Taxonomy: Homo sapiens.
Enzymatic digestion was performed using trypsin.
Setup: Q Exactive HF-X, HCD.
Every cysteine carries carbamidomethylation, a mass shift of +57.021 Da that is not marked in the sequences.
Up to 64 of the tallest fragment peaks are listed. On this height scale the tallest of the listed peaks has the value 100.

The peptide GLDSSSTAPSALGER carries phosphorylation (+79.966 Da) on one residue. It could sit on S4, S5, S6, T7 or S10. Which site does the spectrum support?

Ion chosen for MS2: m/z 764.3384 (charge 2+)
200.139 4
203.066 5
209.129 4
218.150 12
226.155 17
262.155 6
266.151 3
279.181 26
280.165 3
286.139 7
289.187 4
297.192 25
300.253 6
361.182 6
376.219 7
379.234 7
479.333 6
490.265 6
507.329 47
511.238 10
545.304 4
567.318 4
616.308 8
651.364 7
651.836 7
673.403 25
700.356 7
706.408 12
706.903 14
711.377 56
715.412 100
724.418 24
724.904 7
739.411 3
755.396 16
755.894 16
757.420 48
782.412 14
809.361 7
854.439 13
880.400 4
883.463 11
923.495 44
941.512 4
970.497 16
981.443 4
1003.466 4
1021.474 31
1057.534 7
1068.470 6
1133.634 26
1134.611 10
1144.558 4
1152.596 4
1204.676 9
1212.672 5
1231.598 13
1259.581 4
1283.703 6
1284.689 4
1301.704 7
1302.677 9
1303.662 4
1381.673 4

So it is S10: GLDSSSTAPS[Phospho]ALGER. S10 accounts for y7 at 809.361 and y8 at 880.400, which T7 cannot do. Looking at y7 at 809.361, y8 at 880.400 and y9 at 981.443, the match is with S10, not with S6. On the basis of y7 at 809.361, y8 at 880.400 and y10 at 1068.470, the site that fits is S10, not S5.

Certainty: near certain
Matched peaks: b3 = 286.14; y3 = 361.18; y5 = 545.30; y7-H3PO4 = 711.38; y8-H3PO4 = 782.41; y7 = 809.36; y8 = 880.40; y9-H3PO4 = 883.46; y10-H3PO4 = 970.50; y9 = 981.44; y11-H3PO4 = 1057.53; y10 = 1068.47; y12-H3PO4 = 1144.56; y13-H3PO4 = 1259.58